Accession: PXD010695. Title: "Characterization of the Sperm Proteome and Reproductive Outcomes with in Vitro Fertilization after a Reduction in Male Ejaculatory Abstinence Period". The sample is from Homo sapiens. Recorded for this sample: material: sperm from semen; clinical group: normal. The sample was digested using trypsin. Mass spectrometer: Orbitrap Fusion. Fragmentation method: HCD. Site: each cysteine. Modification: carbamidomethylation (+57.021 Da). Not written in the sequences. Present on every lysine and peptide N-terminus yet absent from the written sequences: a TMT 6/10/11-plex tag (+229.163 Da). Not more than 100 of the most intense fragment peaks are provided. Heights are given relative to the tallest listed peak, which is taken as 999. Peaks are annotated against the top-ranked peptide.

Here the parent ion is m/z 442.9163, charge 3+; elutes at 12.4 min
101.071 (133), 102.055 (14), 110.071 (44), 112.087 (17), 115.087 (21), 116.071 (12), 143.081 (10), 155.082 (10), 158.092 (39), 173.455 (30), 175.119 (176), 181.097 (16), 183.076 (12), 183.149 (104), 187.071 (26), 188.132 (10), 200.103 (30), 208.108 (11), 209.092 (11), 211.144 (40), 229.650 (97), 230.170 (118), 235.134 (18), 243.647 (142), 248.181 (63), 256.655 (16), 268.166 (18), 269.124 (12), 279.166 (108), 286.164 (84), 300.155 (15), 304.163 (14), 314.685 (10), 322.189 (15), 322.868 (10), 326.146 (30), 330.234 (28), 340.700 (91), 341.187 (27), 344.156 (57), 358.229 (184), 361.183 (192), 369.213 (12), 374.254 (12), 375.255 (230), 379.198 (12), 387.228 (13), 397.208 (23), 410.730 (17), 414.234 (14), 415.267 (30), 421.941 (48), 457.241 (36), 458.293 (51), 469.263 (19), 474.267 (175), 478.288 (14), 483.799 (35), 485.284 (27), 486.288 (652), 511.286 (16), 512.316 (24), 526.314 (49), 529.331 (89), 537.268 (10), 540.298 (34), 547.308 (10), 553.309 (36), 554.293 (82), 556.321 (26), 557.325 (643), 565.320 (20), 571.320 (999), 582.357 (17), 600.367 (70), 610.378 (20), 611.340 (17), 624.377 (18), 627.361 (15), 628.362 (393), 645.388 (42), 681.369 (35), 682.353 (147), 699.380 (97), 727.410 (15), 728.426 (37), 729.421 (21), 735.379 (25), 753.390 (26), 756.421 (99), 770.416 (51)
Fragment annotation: 175.119 -> y1 +R, 304.163 -> y2 +E, 361.183 -> y3 +G, 181.097 -> y3 2+, 474.267 -> y4 +L, 571.320 -> y5 +P, 286.164 -> y5 2+, 699.380 -> y6 +Q, 770.416 -> y7 +A, 358.229 -> b1 +Q, 486.288 -> b2 +Q, 557.325 -> b3 +A, 628.362 -> b4 +A, 756.421 -> b5 +Q, 158.092 -> y1-NH3, 344.156 -> y3-NH3, 457.241 -> y4-NH3, 553.309 -> y5-H2O, 554.293 -> y5-NH3, 681.369 -> y6-H2O, 682.353 -> y6-NH3, 341.187 -> y6-H2O 2+, 753.390 -> y7-NH3, 469.263 -> b2-NH3, 540.298 -> b3-NH3, 611.340 -> b4-NH3, 330.234 -> a1, 458.293 -> a2, 529.331 -> a3, 600.367 -> a4, 728.426 -> a5, 115.087 -> internal AA-CO, 143.081 -> internal AA, 183.149 -> internal PL-CO, 187.071 -> internal GE, 200.103 -> internal QA, 211.144 -> internal PL, 268.166 -> internal PLG, 300.155 -> internal LGE, 397.208 -> internal PLGE, 101.071 -> imm. Q, 102.055 -> imm. E, 112.087 -> imm. R-NH3, 230.170 -> whole tag
Assignment: QQAAQPLGER
Confidence: 0.99
Modifications: only the fixed ones
Monoisotopic mass: 1325.7255 Da
Mass error: +1.2 ppm
Explained intensity: 77%
Source protein: Ethanolamine-phosphate cytidylyltransferase (PCYT2, Q99447)
Protein positions: 376-385
Species: Homo sapiens